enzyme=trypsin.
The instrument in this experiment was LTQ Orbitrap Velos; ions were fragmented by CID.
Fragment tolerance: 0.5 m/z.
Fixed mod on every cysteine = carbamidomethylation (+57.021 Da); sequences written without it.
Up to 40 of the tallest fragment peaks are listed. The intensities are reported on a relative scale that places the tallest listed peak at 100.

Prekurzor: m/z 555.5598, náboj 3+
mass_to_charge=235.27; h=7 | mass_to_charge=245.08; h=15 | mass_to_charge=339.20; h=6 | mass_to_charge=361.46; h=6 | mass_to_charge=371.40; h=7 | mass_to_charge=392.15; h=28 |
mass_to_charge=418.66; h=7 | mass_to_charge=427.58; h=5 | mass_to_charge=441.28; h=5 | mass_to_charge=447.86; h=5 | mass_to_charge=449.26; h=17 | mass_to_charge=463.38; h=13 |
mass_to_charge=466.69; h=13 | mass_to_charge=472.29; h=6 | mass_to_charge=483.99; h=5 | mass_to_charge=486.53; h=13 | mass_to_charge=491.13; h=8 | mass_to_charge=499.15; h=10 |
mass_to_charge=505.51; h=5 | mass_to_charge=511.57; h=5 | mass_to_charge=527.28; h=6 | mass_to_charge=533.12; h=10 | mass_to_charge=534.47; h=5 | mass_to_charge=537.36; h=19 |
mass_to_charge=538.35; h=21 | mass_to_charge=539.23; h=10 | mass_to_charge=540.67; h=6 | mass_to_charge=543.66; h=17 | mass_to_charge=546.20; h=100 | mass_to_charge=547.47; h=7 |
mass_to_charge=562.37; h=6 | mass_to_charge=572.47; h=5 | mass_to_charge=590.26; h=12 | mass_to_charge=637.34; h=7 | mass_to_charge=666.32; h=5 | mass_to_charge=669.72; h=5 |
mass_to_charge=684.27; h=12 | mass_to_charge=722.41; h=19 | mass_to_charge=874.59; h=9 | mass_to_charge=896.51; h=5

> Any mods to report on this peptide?
No modifications to list.

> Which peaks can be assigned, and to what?
392.15 y3 +GCR, 562.37 y5 +GL, 722.41 y6 +C, 447.86 y8^2+ +TA, 540.67 y10^2+ +VS, 483.99 b3 +YCC, 684.27 b5 +TV, 472.29 b8^2+ +STA, 637.34 b11^2+ +CGL, 463.38 b8-H2O^2+

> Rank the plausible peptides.
YCCTVSTACGLGCR
Confidence: 99%
Lower-ranked matches: none in contention

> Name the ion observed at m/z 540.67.
The m/z 540.67 peak is y10^2+, meaning the last 10 residues (VSTACGLGCR), charge 2+.

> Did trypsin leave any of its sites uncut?
There are none.

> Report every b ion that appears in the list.
b3, b5, b8 and b11.

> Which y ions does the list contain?
y3, y5, y6, y8 and y10.